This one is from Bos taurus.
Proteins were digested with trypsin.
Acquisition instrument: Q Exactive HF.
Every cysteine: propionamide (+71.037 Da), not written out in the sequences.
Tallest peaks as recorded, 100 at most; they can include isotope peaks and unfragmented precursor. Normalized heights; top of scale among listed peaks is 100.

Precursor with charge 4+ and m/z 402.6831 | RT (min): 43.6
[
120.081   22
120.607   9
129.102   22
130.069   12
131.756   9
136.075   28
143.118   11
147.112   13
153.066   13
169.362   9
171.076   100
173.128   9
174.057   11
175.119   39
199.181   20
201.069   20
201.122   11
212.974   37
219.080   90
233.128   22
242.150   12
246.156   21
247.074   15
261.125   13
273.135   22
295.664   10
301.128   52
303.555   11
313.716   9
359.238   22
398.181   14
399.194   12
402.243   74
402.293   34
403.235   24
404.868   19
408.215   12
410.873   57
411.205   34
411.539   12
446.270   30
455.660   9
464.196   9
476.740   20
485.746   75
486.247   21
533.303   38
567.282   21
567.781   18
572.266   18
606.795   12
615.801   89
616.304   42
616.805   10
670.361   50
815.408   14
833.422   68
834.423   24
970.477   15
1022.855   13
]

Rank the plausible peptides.
1) MDMPYHYHSSLAR [confident]

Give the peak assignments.
a2 = 219.08, y10++ = 615.80, y8++ = 485.75, y7 = 833.42, y10+++ = 410.87, int(YH) = 301.13, y6 = 670.36, y10++ isotope = 616.30, y1 = 175.12, y5 = 533.30, y10+++ isotope = 411.21, y4 = 446.27, Y immonium = 136.08, y7 isotope = 834.42, y3 = 359.24, int(YH-CO) = 273.14, int(PY-CO) = 233.13, y2 = 246.16, y8++ isotope = 486.25, y9++ = 567.28, y8-H2O++ = 476.74, y9++ isotope = 567.78, y8 = 970.48, b2 = 247.07, p-H2O++++ = 398.18, y7-H2O = 815.41, int(PY) = 261.13, y10-H2O++ = 606.80, y7-H2O++ = 408.22, y10+++ 2nd isotope = 411.54, int(SL) = 201.12, y10++ 2nd isotope = 616.81, int(SL-CO) = 173.13

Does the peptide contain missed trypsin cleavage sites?
No missed sites.